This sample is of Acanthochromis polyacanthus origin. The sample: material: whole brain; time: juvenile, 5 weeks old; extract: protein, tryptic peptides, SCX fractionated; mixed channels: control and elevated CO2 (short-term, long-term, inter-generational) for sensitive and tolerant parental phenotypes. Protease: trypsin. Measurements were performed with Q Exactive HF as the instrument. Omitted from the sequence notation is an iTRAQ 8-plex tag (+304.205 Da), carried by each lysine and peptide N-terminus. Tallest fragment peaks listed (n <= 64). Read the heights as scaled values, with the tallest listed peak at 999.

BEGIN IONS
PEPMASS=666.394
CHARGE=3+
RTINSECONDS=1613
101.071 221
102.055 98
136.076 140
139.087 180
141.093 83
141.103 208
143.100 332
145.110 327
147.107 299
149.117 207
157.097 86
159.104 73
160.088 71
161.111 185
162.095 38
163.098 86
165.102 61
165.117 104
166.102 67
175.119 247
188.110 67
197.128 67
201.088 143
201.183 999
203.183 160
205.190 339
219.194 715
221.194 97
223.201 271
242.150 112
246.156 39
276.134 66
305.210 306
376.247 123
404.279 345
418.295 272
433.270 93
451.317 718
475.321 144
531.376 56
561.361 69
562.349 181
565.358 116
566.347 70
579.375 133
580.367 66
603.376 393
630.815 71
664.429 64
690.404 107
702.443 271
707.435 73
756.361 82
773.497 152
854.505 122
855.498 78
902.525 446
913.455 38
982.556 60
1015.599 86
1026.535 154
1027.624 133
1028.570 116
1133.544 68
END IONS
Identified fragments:
* 451.317 = y1 +K
* 579.375 = y2 +Q
* 707.435 = y3 +Q
* 854.505 = y4 +F
* 982.556 = y5 +Q
* 404.279 = b1 +V
* 475.321 = b2 +A
* 603.376 = b3 +Q
* 702.443 = b4 +V
* 902.525 = b6 +AE
* 1015.599 = b7 +I
* 562.349 = y2-NH3
* 690.404 = y3-NH3
* 101.071 = Q immonium
* 102.055 = E immonium
* 305.210 = cleaved tag
Peptide call: VAQVAEIQFQQK
Estimated probability: 99%
Not ruled out: nothing close
PTMs: only the fixed ones
Elemental formula: C76[13C]14H149N23[15N]2O25
Calculated monoisotopic mass: 1996.1567 Da
Matched intensity: 32%
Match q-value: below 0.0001